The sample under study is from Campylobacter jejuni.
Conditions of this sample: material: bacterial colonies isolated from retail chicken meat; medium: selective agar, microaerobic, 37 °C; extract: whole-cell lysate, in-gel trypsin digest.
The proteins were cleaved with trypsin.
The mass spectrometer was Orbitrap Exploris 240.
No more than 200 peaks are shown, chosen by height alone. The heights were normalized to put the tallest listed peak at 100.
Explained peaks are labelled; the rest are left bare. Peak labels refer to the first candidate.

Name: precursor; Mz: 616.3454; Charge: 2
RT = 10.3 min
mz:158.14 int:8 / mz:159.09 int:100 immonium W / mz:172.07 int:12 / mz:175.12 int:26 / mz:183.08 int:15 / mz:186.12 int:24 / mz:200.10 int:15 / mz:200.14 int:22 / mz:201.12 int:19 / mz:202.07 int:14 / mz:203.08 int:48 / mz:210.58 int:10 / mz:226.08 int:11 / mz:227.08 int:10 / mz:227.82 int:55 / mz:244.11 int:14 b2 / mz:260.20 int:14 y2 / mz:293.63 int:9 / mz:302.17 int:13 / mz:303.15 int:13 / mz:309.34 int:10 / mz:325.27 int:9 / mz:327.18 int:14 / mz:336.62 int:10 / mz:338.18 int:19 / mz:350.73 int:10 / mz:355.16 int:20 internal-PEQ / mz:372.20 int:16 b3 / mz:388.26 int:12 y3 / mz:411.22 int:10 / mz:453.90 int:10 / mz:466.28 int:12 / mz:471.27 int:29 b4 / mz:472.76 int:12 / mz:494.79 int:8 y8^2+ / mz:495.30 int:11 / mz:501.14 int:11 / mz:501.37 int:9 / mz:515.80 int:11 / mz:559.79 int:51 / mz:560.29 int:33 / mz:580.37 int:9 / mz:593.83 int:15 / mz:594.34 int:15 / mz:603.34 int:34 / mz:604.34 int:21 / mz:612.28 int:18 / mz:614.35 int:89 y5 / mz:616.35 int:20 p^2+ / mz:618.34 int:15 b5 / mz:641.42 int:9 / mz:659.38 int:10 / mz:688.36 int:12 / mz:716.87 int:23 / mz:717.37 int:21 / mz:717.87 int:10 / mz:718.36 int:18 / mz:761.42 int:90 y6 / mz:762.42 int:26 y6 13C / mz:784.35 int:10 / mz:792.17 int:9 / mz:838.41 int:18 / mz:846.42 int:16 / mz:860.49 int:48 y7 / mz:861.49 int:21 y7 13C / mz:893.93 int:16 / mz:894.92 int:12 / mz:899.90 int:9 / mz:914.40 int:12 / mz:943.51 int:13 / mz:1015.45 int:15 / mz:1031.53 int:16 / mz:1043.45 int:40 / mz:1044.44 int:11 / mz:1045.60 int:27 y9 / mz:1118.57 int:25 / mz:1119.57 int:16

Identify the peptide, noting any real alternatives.
WGKVFPEQLK (very high)

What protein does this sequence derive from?
nitrite reductase (cytochrome; ammonia-forming) (BBI66_05175, A0A5T0NKT2), residues 59 to 68; it is shared, with other genes numbering 41.

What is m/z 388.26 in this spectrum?
The signal at m/z 388.26 corresponds to y3, namely the last 3 residues (QLK), charge 1+.

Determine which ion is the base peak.
It is immonium W at m/z 159.09: the immonium ion of tryptophan.

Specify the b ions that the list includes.
b2, b3, b4 and b5.